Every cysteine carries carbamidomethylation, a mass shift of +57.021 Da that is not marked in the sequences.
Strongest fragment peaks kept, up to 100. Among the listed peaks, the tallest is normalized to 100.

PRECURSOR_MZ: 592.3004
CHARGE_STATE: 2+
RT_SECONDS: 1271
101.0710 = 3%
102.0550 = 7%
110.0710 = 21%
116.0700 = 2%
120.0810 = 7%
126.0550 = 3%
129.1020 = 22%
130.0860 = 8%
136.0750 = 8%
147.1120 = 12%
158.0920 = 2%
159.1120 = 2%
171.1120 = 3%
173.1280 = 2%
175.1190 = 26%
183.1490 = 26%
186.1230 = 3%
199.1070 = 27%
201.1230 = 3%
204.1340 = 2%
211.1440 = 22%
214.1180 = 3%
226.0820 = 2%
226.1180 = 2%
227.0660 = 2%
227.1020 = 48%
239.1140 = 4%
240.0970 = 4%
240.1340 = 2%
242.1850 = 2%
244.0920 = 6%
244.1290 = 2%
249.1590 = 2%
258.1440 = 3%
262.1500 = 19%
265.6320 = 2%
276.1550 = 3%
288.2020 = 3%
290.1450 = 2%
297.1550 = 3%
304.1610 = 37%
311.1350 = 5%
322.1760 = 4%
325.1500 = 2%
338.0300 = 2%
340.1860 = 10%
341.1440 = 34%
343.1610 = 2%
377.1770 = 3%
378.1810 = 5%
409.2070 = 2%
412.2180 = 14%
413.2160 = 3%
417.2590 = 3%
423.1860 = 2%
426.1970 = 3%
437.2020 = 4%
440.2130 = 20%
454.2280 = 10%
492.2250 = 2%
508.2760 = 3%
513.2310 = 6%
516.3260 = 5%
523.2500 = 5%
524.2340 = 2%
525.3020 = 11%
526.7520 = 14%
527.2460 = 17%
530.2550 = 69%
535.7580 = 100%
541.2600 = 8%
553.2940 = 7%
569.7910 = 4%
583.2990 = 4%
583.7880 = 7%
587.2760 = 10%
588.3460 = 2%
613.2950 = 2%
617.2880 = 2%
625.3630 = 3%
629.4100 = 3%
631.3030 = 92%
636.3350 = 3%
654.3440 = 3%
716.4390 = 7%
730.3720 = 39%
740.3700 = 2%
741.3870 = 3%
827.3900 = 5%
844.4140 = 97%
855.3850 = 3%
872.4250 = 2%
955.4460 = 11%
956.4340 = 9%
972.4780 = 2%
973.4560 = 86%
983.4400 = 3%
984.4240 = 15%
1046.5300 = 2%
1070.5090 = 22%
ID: LPENVTPEER
Chance of being right: 99%
Chemical formula: C50H82N14O19
Monoisotopic mass: 1182.5881 Da
Explained intensity: 79%
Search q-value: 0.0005
Neutral mass: 1182.586 Da
Peptide ends: one end was not made by the enzyme
Peaks accounted for: 175.1190 [y1], 304.1610 [y2], 530.2550 [y4], 631.3030 [y5], 730.3720 [y6], 844.4140 [y7], 973.4560 [y8], 1070.5090 [y9], 535.7580 [y9^2], 211.1440 [b2], 340.1860 [b3], 454.2280 [b4], 553.2940 [b5], 654.3440 [b6], 158.0920 [y1-NH3], 513.2310 [y4-NH3], 613.2950 [y5-H2O], 827.3900 [y7-NH3], 955.4460 [y8-H2O], 956.4340 [y8-NH3], 526.7520 [y9-H2O^2], 527.2460 [y9-NH3^2], 322.1760 [b3-H2O], 437.2020 [b4-NH3], 636.3350 [b6-H2O], 183.1490 [a2], 525.3020 [a5], 583.2990 [p-H2O^2], 583.7880 [p-NH3^2], 171.1120 [internal TP-CO], 173.1280 [internal VT-CO], 186.1230 [internal NV-CO], 199.1070 [internal TP], 201.1230 [internal VT], 214.1180 [internal NV], 226.0820 [internal EN-H2O], 227.1020 [internal PE], 244.0920 [internal EN], 325.1500 [internal ENV-H2O], 341.1440 [internal PEN], 343.1610 [internal ENV], 412.2180 [internal NVTP], 440.2130 [internal PENV], 541.2600 [internal PENVT], 102.0550 [imm E]

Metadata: Peptides were produced with trypsin as the protease. Instrument of acquisition: Q Exactive HF-X.